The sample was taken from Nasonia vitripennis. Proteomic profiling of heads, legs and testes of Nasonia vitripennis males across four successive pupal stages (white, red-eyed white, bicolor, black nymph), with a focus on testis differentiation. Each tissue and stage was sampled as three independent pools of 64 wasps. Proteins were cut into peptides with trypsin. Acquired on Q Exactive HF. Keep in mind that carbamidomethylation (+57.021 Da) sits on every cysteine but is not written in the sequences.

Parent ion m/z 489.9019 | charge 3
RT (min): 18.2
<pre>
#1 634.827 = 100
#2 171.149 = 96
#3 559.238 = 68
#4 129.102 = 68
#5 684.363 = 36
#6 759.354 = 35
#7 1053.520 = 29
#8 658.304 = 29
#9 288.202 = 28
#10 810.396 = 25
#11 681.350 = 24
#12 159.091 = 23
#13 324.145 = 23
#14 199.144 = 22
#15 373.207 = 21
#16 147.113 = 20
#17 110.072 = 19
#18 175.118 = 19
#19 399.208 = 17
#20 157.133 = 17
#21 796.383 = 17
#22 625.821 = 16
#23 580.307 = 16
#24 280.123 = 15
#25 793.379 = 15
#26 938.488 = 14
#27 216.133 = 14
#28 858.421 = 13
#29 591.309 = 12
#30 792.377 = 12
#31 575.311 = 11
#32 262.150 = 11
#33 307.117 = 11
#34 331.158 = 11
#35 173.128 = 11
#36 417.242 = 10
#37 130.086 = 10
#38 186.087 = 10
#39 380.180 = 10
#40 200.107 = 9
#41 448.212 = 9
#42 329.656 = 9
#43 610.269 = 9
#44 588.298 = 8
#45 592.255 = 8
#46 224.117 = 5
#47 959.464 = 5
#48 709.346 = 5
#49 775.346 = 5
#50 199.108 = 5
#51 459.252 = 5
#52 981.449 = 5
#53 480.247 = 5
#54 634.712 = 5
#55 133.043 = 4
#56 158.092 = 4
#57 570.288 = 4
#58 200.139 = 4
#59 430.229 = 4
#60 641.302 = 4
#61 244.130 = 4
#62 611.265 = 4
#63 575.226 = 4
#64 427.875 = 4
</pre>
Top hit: WHNATVTVCHSR
How sure: 0.99
Calculated monoisotopic mass: 1466.6837 Da
Mass error: +0.1 ppm
Neutral mass: 1466.684 Da
Explained peaks: 559.238 = y4 | 759.354 = y6 | 658.304 = y5 | 810.396 = b7 | 159.091 = W immonium | 324.145 = b2 | 373.207 = internal ATVT | 110.072 = H immonium | 175.118 = y1 | 399.208 = y3 | 280.123 = y4++ | 858.421 = y7 | 792.377 = b7-H2O | 262.150 = y2 | 380.180 = y6++ | 200.107 = y3++ | 329.656 = y5++ | 610.269 = b5 | 592.255 = b5-H2O | 959.464 = y8 | 709.346 = b6 | 133.043 = C(cam) immonium | 158.092 = y1-NH3 | 641.302 = y11++ | 427.875 = y11+++